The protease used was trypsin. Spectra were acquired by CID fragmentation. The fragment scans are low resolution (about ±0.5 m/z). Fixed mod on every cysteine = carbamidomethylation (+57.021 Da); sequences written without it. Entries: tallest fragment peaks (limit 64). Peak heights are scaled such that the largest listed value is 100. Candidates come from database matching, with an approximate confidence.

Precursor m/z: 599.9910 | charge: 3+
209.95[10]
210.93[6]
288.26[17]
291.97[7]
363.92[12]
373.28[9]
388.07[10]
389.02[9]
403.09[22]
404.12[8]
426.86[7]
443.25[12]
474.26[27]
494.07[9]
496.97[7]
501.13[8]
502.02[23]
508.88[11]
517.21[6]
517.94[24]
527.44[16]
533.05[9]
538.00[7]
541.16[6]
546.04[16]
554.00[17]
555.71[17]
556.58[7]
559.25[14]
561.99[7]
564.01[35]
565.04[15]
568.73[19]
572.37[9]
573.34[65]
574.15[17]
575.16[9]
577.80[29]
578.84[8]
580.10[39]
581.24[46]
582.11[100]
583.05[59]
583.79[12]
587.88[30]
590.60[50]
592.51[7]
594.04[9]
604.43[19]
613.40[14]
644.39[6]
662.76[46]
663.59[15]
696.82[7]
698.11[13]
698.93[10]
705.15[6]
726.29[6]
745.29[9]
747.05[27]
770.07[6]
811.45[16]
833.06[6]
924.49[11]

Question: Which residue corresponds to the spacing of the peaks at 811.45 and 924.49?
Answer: The separation is 113.04, consistent with leucine or isoleucine (L/I) at residue mass 113.08.

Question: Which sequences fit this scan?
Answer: IPAEVATEIETAVADLR [0.99]

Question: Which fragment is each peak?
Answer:
mz,ion
573.34,y(5)
581.24,b(6)
662.76,b(13) 2+
577.80,b(11) 2+
474.26,y(4)
747.05,b(15)-H2O 2+
403.09,y(3)
604.43,b(12)-H2O 2+
288.26,y(2)
574.15,y(5) isotope
527.44,b(10) 2+
811.45,b(8)
559.25,y(10) 2+
613.40,b(12) 2+
924.49,b(9)
745.29,y(7)
594.04,prec-H2O 3+
373.28,y(7) 2+
404.12,y(3) isotope
644.39,y(6)

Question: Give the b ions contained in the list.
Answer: b6, b8, b9, b10, b11, b12 and b13.

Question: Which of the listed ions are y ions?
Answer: y2, y3, y4, y5, y6, y7 and y10.

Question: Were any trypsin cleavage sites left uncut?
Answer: None.